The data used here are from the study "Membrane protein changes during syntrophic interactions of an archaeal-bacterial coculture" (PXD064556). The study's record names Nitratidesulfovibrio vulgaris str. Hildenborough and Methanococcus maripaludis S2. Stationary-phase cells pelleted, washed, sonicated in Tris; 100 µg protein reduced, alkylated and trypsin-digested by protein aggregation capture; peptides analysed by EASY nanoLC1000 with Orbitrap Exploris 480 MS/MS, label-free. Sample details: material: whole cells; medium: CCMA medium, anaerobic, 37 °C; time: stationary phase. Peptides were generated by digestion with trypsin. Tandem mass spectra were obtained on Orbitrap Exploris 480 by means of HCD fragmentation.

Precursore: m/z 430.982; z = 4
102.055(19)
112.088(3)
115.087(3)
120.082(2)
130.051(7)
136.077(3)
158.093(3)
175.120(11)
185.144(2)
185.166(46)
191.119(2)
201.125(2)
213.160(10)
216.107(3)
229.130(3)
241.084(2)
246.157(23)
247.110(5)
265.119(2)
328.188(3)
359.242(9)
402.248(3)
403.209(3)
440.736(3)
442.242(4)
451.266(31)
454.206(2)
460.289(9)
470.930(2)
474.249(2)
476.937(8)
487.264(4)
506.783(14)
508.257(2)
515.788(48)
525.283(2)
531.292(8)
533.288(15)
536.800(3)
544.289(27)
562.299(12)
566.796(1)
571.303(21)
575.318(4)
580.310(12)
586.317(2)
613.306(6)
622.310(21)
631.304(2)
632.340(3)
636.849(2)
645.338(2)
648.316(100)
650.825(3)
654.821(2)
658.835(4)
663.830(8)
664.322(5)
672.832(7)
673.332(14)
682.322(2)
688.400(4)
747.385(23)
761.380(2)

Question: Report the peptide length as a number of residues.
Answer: Length: 14 residues.

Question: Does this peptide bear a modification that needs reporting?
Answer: None to report.

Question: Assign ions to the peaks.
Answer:
- y_9 2+, 515.788
- y_8 2+, 451.266
- b_4-H2O, 544.289
- y_2, 246.157
- b_10-H2O 2+, 622.310
- y_10-H2O 2+, 571.303
- a_1, 102.055
- y_9-H2O 2+, 506.783
- b_5-H2O, 673.332
- b_4, 562.299
- y_10 2+, 580.310
- y_1, 175.120
- y_3, 359.242
- y_4, 460.289
- y_12 3+, 476.937
- y_13 3+, 531.292
- b_11-H2O 2+, 672.832
- y_6, 688.400
- GRID internal, 442.242
- y_5, 575.318
- y_1-NH3, 158.093
- immonium R-NH3, 112.088
- b_3-H2O 2+, 216.107
- immonium Y, 136.077
- y_2-NH3, 229.130
- y_11 2+, 636.849
- b_8-H2O 2+, 508.257
- a_2, 265.119

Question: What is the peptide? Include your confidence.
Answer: {"EYRLEEGRIDTLAR": "99%"}